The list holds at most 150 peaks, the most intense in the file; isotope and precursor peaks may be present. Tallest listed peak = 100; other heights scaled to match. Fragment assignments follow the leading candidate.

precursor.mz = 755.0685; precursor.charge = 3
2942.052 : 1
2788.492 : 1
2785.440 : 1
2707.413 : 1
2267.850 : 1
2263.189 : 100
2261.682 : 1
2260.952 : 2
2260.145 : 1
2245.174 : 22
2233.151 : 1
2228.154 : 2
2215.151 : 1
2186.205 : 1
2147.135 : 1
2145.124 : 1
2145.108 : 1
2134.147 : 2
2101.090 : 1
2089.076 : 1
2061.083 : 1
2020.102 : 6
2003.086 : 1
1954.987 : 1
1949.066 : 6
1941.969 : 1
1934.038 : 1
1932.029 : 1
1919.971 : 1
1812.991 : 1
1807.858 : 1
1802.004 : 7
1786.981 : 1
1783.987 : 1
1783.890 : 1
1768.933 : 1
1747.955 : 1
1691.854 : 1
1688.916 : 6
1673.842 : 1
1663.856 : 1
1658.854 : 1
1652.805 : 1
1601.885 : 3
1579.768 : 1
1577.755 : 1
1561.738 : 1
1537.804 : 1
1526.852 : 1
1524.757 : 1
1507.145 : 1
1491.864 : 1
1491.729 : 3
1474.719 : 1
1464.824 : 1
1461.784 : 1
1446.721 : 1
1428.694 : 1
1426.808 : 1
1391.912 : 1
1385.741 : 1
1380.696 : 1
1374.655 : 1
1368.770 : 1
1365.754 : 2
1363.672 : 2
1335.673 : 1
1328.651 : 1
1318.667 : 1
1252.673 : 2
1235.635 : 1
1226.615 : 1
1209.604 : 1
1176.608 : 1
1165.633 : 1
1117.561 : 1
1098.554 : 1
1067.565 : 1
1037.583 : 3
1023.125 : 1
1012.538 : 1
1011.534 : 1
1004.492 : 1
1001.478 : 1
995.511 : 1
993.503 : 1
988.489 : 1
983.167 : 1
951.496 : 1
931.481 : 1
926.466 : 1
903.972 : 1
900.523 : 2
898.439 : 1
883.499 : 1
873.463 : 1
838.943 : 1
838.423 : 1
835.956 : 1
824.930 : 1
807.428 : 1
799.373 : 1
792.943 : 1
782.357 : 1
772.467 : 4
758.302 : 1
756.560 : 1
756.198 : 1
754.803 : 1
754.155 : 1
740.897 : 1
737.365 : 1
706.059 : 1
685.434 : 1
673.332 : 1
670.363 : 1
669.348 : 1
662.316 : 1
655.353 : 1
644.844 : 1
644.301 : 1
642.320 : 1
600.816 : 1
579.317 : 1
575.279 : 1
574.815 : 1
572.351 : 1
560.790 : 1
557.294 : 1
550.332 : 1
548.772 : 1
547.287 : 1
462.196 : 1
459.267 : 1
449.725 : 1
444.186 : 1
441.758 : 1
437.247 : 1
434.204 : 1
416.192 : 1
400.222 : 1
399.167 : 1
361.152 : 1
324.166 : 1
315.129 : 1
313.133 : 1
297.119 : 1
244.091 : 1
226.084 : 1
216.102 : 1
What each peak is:
459.27  y4
572.35  y5
685.43  y6
772.47  y7
900.52  y8
1037.58  y9
1165.63  y10
1252.67  y11
1365.75  y12
1464.82  y13
1601.89  y14
1688.92  y15
1802.00  y16
1949.07  y17
2020.10  y18
2134.15  y19
244.09  b2
315.13  b3
462.20  b4
575.28  b5
662.32  b6
799.37  b7
898.44  b8
449.73  b8^2
1098.55  b10
1226.62  b11
1363.67  b12
1491.73  b13
1691.85  b15
931.48  b17^2
2089.08  b19
883.50  y8-NH3
441.76  y8-H2O^2
574.82  y10-NH3^2
835.96  y15-H2O^2
1783.99  y16-H2O
1932.03  y17-NH3
2003.09  y18-NH3
226.08  b2-H2O
297.12  b3-H2O
444.19  b4-H2O
644.30  b6-H2O
673.33  b12-H2O^2
737.37  b13-H2O^2
1561.74  b14-NH3
1673.84  b15-H2O
434.20  a4
547.29  a5
1335.67  a12
1663.86  a15
2061.08  a19
2263.19  parent
324.17  internal SHV
437.25  internal LSHV
Likeliest peptide: ENAFLSHVISQHQSLLGNIR - 0.99
Calculated monoisotopic mass: 2262.1869 Da; Precursor mass error: -1.4 ppm; Explained intensity: 77%; Bond coverage: 18 of 19; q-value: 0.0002; Protein match: ATP synthase F(1) complex subunit alpha, mitochondrial (Atp5f1a, Q03265); Organism: Mus musculus; Precursor neutral mass: 2262.184 Da; Order taken from the database: N18-I19

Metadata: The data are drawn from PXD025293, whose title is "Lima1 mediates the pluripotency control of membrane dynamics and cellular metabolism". Biological source: Mus musculus. Sample details: treatment: proximity-dependent biotinylation of Lima1 interactors; extract: anti-biotin antibody enrichment of biotinylated peptides. enzyme=trypsin. MS/MS acquired on timsTOF Pro. Multiply charged fragments may be listed at their singly charged m/z, since the data were charge-deconvoluted.